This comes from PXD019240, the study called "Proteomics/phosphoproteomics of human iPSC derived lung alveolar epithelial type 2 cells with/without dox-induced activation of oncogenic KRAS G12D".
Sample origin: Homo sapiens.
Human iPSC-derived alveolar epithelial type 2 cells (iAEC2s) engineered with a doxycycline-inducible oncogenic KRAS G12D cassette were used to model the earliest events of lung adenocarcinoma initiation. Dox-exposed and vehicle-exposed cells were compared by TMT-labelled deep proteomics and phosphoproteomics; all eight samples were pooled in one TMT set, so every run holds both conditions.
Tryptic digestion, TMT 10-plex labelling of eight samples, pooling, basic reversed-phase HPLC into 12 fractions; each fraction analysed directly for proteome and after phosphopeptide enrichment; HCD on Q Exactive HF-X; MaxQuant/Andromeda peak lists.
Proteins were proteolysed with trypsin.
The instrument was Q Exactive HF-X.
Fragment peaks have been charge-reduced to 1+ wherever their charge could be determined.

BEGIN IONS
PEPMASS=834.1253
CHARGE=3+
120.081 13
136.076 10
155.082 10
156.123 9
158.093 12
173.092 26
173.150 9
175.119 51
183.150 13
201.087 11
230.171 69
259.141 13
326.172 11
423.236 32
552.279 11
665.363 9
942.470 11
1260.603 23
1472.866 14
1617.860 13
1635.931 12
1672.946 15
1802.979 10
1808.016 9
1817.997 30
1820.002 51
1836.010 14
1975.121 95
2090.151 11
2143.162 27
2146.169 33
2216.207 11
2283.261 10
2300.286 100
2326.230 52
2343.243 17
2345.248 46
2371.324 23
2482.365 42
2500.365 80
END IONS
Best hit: EAPIDK[TMT6plex]K[TMT6plex]GNFNYIEFTR (confidence 99%)
Molecular formula: C109[13C]8H180N26[15N]2O32
Calculated monoisotopic mass: 2499.3528 Da
Mass error: +0.5 ppm
Explained intensity: 66%
Bond coverage: 12 of 16
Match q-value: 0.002
Precursor neutral mass: 2499.354 Da
Ion assignments:
175.119: y1 +R
423.236: y3 +FT
552.279: y4 +E
665.363: y5 +I
942.470: y7 +NY
1260.603: y10 +GNF
1617.860: y11 +K[TMT6plex]
1975.121: y12 +K[TMT6plex]
2090.151: y13 +D
2300.286: y15 +PI
2371.324: y16 +A
201.087: b2 +EA
1672.946: b11
1836.010: b12 +Y
158.093: y1-NH3
259.141: y2-NH3
2283.261: y15-NH3
1817.997: b12-H2O
173.092: a2
1808.016: a12
2500.365: precursor
326.172: internal PID
120.081: immonium F
136.076: immonium Y
230.171: tag ion